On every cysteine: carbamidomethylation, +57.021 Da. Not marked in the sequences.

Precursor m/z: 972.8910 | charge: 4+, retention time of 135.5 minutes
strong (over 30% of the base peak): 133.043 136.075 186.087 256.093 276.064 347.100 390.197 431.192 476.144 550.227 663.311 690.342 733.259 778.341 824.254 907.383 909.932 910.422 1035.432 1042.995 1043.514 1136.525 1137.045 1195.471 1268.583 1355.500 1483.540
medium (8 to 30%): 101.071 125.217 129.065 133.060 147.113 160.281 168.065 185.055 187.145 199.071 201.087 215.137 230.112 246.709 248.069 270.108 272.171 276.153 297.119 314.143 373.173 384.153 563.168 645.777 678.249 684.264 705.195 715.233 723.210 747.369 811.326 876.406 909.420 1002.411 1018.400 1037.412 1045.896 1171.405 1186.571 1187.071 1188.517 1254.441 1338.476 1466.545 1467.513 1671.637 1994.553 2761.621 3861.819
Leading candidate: DCAESCTPSYTLQGQVSSGTSSTQCCQEDLCNEK with an M+1 precursor (85%)
PTMs: only the fixed ones
Calculated mass: 3886.5332 Da
Share of listed intensity explained: 58%
Cleavages seen: 20 of 33
Protein: Lymphocyte antigen 6D (LY6D, Q14210)
Location: 62-95
Peaks accounted for: 147.113 y1, 276.153 y2, 390.197 y3, 550.227 y4, 663.311 y5, 778.341 y6, 907.383 y7, 1035.432 y8, 1195.471 y9, 1355.500 y10, 678.249 y10 2+, 1483.540 y11, 1671.637 y13, 1045.896 y18 2+, 276.064 b2, 347.100 b3, 476.144 b4, 563.168 b5, 723.210 b6, 824.254 b7, 1171.405 b10, 373.173 y3-NH3, 1018.400 y8-NH3, 1338.476 y10-NH3, 1466.545 y11-NH3, 1037.412 y18-NH3 2+, 705.195 b6-H2O, 1254.441 b11-H2O, 248.069 a2, 186.087 internal QG, 187.145 internal TL-CO, 201.087 internal AE, 215.137 internal TL, 230.112 internal TQ, 314.143 internal QGQ, 690.342 internal PSYTLQ, 101.071 imm Q, 133.043 imm C(cam), 136.075 imm Y

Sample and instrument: Species: Homo sapiens. Sample details: fraction: 08. Proteins were cut into peptides with trypsin. Frag. method: HCD.